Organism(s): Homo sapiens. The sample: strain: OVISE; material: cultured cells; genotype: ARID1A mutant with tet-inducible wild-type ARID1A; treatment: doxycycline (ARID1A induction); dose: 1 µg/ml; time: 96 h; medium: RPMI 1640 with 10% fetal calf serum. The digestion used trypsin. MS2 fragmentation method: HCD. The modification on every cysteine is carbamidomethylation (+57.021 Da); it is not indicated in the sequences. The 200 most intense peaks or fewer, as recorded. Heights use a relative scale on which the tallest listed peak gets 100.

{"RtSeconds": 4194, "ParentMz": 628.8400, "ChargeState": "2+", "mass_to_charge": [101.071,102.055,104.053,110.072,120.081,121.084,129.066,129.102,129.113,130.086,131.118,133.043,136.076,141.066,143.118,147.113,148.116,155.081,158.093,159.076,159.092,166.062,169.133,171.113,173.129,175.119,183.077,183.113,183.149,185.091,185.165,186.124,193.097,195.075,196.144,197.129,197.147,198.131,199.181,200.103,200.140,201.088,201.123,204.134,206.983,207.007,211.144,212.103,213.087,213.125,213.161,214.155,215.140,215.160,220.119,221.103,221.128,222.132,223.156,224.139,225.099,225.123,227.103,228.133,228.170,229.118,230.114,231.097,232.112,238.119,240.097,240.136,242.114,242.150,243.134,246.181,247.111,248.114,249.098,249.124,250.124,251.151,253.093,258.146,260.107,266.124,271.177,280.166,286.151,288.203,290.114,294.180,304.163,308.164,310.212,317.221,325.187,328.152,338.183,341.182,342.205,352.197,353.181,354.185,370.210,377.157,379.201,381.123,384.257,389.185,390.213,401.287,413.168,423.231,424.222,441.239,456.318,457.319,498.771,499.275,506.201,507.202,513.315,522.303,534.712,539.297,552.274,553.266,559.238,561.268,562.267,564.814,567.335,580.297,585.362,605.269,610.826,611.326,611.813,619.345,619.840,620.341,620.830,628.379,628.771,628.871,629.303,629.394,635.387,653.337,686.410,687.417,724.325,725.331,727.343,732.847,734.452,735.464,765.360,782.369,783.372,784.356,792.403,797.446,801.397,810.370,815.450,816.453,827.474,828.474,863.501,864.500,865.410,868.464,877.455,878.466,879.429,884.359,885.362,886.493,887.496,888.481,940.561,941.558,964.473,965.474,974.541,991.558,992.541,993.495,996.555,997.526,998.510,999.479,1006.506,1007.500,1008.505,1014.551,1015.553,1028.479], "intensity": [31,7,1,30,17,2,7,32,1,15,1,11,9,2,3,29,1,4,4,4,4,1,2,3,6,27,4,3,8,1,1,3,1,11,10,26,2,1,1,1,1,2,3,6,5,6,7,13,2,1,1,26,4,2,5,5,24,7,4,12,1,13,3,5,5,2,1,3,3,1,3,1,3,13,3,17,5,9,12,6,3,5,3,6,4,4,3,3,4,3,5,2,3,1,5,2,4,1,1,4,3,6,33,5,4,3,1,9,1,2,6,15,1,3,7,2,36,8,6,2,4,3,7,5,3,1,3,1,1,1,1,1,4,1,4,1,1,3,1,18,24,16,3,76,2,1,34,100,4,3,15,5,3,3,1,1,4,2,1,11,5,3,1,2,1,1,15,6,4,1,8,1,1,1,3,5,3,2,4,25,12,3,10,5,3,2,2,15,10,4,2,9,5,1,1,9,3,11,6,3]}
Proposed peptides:
  QLQAETEPIVK isolated at M+1 [0.90]
Formula: C55H94N14O19
Theoretical neutral mass: 1254.6820 Da
Intensity explained: 40%
Protein match: Eukaryotic translation initiation factor 3 subunit E (EIF3E, P60228)
Order taken from the database: Q1-L2, P8-I9
Assigned peaks:
y1 147.113
y2 246.181
y4 456.318
y5 585.362
y6 686.410
y7 815.450
y8 886.493
y9 1014.551
b2 242.150
b3 370.210
y1-H2O 129.102
y1-NH3 130.086
y2-H2O 228.170
y7-H2O 797.446
y9-NH3 997.526
y9-H2O++ 498.771
b2-H2O 224.139
b2-NH3 225.123
b3-H2O 352.197
b3-NH3 353.181
b4-H2O 423.231
b4-NH3 424.222
b5-H2O 552.274
b5-NH3 553.266
b7-H2O 782.369
b8-H2O 879.429
b9-NH3 993.495
a1 101.071
a2 214.155
p-H2O++ 619.345
p-NH3++ 619.840
internal-AE-H2O 183.077
internal-PI-CO 183.149
internal-IV-CO 185.165
internal-QA 200.103
internal-AE 201.088
internal-PI 211.144
internal-ET-H2O 213.087
internal-IV 213.161
internal-EP 227.103
internal-ET 231.097
internal-PIV 310.212
internal-TEP 328.152
imm E 102.055
y1 isotope 148.116
a2 isotope 215.160
b3-NH3 isotope 354.185
y4 isotope 457.319
y9-H2O++ isotope 499.275
p-NH3++ isotope 620.341
y6 isotope 687.417
b7-H2O isotope 783.372
y7 isotope 816.453
y8 isotope 887.496
y9 isotope 1015.553